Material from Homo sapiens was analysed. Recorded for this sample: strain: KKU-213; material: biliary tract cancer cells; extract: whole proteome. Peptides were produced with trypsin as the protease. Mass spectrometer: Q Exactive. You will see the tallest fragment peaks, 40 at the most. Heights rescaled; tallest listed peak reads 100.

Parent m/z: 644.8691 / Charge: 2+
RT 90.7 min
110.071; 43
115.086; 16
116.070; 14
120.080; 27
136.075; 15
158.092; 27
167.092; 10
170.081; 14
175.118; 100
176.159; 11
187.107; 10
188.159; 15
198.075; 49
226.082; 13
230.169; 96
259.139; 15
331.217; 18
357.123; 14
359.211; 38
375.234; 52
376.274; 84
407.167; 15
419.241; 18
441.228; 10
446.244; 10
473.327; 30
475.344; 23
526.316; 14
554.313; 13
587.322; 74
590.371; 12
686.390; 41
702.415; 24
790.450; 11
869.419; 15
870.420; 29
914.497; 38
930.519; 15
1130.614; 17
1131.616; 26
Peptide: [TMT6plex]-EIDVIDVTR
Est. probability: 99%
PTMs: a TMT 6/10/11-plex tag on the N-terminus
Precursor error: -0.1 ppm
Precursor neutral mass: 1287.724 Da
Residues the ladder does not order: I2-D3, I5-D6, V7-T8
Peak identities:
110.071; 43 ?
115.086; 16 ?
116.070; 14 ?
120.080; 27 ?
136.075; 15 ?
158.092; 27 y1-NH3
167.092; 10 ?
170.081; 14 ?
175.118; 100 y1
176.159; 11 ?
187.107; 10 ?
188.159; 15 ?
198.075; 49 ?
226.082; 13 ?
230.169; 96 tag ion
259.139; 15 y2-NH3
331.217; 18 a1
357.123; 14 ?
359.211; 38 b1
375.234; 52 y3
376.274; 84 ?
407.167; 15 ?
419.241; 18 ?
441.228; 10 ?
446.244; 10 ?
473.327; 30 ?
475.344; 23 ?
526.316; 14 ?
554.313; 13 ?
587.322; 74 b3
590.371; 12 ?
686.390; 41 b4
702.415; 24 y6
790.450; 11 ?
869.419; 15 ?
870.420; 29 ?
914.497; 38 b6
930.519; 15 y8
1130.614; 17 ?
1131.616; 26 ?